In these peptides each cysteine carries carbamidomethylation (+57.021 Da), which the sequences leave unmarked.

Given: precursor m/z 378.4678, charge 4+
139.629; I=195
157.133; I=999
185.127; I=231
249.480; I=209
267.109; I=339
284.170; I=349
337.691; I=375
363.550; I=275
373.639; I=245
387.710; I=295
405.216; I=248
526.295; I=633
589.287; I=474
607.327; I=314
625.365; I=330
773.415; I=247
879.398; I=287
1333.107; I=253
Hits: {"AIIHSHGGIVLEHK": 0.90}
Chemical formula: C68H111N21O18
Precursor error: +0.3 ppm
Explained intensity: 55%
Bonds covered: 5 of 13
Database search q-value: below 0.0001
Organism: Ferrimicrobium acidiphilum
Residues the ladder does not order: A1-I2, H4-I9, L11-E12, H13-K14
Fragment matches:
- a2, 157.133
- y4, 526.295
- y2, 284.170
- internal EH, 267.109
- y5, 625.365
- y11(2+), 607.327
- y11(3+), 405.216
- b2, 185.127

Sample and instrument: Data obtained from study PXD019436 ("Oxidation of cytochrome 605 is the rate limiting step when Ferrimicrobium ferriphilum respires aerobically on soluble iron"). The sample under study is from Ferrimicrobium acidiphilum DSM 19497. Recorded for this sample: strain: DSM 19497; material: cells. The protease used was trypsin. Mass spectrometer Orbitrap Fusion, fragmentation HCD.